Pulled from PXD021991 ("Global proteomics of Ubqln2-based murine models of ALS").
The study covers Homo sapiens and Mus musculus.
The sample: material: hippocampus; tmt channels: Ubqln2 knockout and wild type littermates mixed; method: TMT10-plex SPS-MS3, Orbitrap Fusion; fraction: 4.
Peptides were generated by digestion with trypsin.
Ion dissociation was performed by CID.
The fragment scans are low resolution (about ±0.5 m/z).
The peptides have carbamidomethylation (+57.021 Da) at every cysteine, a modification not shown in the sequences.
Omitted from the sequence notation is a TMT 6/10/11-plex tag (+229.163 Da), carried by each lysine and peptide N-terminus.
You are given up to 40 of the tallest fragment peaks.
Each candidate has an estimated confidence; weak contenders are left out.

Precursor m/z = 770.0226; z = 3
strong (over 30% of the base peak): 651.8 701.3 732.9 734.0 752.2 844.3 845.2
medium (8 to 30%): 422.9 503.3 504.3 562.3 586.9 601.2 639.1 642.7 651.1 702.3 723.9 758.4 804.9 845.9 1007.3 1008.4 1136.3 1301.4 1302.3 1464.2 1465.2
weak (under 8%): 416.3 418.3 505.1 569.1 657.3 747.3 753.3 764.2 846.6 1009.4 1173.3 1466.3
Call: DASPTPSTDAEYPANGSGADR
Probability: 99%
Modified residues: only the fixed ones | Precursor mass error: +0.2 ppm | Share of listed intensity explained: 65% | Bond coverage: 9 of 20 | Observed mass: 2307.046 Da
Assignments:
| m/z | ion |
|---|---|
| 416.3 | b2 |
| 418.3 | y4 |
| 422.9 | y9++ |
| 503.3 | b3 |
| 504.3 | y10++ |
| 562.3 | y6 |
| 569.1 | y11++ |
| 586.9 | b10++ |
| 642.7 | b11-H2O++ or b11-NH3++ |
| 651.1 | b11++ |
| 701.3 | b5 |
| 723.9 | b12-H2O++ |
| 732.9 | b12++ |
| 747.3 | y8 |
| 764.2 | p-H2O+++ |
| 844.3 | y9 |
| 845.2 | y9 isotope |
| 845.9 | y17-H2O++ |
| 1007.3 | y10 |
| 1008.4 | y10 isotope |
| 1136.3 | y11 |
| 1301.4 | b11 |